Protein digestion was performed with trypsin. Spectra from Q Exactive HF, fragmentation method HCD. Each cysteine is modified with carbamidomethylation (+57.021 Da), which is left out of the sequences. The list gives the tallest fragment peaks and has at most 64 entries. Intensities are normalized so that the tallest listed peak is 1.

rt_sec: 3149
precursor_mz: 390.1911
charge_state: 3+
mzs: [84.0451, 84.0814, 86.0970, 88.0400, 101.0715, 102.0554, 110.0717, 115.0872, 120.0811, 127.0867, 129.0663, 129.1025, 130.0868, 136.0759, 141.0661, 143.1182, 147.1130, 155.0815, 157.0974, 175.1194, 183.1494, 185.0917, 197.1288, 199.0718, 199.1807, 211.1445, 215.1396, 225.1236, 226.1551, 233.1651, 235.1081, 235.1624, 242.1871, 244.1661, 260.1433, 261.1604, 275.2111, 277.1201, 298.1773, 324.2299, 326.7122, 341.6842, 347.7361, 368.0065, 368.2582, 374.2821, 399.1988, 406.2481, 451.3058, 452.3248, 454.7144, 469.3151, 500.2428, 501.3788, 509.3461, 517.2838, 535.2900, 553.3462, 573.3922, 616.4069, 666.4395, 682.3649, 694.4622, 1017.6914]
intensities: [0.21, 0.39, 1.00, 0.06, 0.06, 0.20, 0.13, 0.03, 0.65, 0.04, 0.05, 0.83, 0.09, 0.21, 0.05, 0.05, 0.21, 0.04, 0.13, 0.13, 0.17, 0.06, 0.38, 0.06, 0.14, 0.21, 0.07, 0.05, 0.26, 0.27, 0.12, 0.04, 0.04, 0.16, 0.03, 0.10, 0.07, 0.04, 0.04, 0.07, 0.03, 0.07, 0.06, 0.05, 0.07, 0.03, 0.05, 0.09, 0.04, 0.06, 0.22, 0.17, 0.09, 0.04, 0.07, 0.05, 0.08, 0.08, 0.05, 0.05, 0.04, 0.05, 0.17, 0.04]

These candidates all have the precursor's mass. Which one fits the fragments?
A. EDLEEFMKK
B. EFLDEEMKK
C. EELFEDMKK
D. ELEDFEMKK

Which one? D, ELEDFEMKK. Per candidate, the matched b and y ions number 5 for A, 5 for B, 4 for C and 7 for D.

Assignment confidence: very high, 99%
Annotation: E-H2O immonium (84.0451); K-NH3 immonium (84.0814); L/I immonium (86.0970); D immonium (88.0400); a1 (102.0554); F immonium (120.0811); y1-H2O (129.1025); y1-NH3 (130.0868); y1 (147.1130); a2 (215.1396); b2-H2O (225.1236); y2 (275.2111); y5^2 (341.6842); y6^2 (399.1988); y3 (406.2481); y7-H2O^2 (454.7144); y4-H2O (517.2838); y4 (535.2900); y5 (682.3649)